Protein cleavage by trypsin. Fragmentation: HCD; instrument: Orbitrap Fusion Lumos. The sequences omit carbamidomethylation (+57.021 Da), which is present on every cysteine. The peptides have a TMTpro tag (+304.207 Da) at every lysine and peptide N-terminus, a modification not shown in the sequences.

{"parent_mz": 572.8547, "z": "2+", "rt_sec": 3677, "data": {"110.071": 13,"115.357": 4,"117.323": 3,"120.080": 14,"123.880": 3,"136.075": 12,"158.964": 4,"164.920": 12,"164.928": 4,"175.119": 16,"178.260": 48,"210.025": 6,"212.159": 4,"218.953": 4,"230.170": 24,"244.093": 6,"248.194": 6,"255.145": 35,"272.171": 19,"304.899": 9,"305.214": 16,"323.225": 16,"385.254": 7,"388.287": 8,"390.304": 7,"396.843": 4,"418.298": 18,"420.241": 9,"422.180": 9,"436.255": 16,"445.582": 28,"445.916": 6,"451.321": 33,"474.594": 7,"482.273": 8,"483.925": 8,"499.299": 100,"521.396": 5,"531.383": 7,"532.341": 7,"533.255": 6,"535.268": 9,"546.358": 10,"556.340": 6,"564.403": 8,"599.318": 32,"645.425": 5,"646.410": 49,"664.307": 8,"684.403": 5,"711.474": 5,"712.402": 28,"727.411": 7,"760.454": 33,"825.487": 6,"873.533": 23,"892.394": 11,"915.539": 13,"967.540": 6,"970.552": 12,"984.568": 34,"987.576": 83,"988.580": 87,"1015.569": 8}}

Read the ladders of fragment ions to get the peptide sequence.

Since the precursor at m/z 572.8547 has charge 2+, its neutral mass is 1143.695 Da.

y-ion ladder, read starting at the C-terminus, from H2O plus a proton (19.018):
y1 175.119: +156.101 = R
y2 272.171: +97.052 = P
y3 385.254: +113.083 = L/I
y4 499.299: +114.045 = N
y6 727.411: +228.112 = a gap consistent with D + L/I, or E + V, or M + P
MH+ minus the last y ion: 417.29 = L/I with the terminal +304.21

b series, N-terminal end first, starting from the mass of a proton (1.007):
b1 418.298: +417.291 = L/I with the terminal +304.21
b2 531.383: +113.085 = L/I
b3 646.410: +115.027 = D
b4 760.454: +114.044 = N
b5 873.533: +113.079 = L/I
From: last b ion; to: whole peptide (MH+ - H2O); difference: 253.16 = a gap consistent with P + R

The matched peptide reads LLDNLPR and has a calculated mass of 1143.694 Da. The steps do not tell L from I, so the letters chosen there are not shown by the ladders.

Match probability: 90%
Competing matches: LLDNIPR [10%]
Peak identities for the first candidate: 175.12 (y_1) | 255.15 (y_2-NH3) | 272.17 (y_2) | 305.21 (tag ion) | 385.25 (y_3) | 390.30 (a_1) | 418.30 (b_1) | 482.27 (y_4-NH3) | 499.30 (y_4) | 531.38 (b_2) | 646.41 (b_3) | 727.41 (y_6) | 760.45 (b_4) | 873.53 (b_5)